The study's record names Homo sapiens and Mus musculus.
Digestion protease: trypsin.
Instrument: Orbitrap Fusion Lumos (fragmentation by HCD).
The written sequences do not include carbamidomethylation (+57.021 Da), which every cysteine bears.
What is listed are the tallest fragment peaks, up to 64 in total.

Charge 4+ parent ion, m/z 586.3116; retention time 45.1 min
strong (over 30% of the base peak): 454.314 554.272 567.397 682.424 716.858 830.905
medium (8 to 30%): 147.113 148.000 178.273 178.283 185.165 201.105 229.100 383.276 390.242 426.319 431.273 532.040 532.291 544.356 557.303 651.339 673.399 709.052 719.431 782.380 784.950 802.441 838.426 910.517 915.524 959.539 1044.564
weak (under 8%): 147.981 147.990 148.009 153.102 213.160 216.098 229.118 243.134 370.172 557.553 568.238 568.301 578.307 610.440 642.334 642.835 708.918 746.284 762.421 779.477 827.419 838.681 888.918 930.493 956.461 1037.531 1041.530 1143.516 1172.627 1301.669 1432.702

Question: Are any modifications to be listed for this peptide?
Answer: No, none.

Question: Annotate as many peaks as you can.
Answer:
147.113 y1
431.273 y3
544.356 y4
673.399 y5
802.441 y6
915.524 y7
1044.564 y8
1172.627 y9
1301.669 y10
651.339 y10^2
1432.702 y11
716.858 y11^2
782.380 y12^2
830.905 y13^2
554.272 y13^3
383.276 b3
454.314 b4
567.397 b5
682.424 b6
779.477 b7
390.242 b7^2
910.517 b8
578.307 y9-NH3^2
642.334 y10-H2O^2
426.319 a4
201.105 PM-CO internal
229.100 PM internal
229.118 LD internal
243.134 EI internal
746.284 PMMEQE internal
642.835 y10-H2O^2 isotope

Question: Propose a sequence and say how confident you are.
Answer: RLLALDPMMEQEIEEIRQK 0.99

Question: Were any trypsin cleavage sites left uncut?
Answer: No cut occurred after R1 and R17, so the count is 2.

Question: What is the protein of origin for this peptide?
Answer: Serine/threonine-protein kinase 4 (STK4, Q13043, Homo sapiens), residues 447 to 465.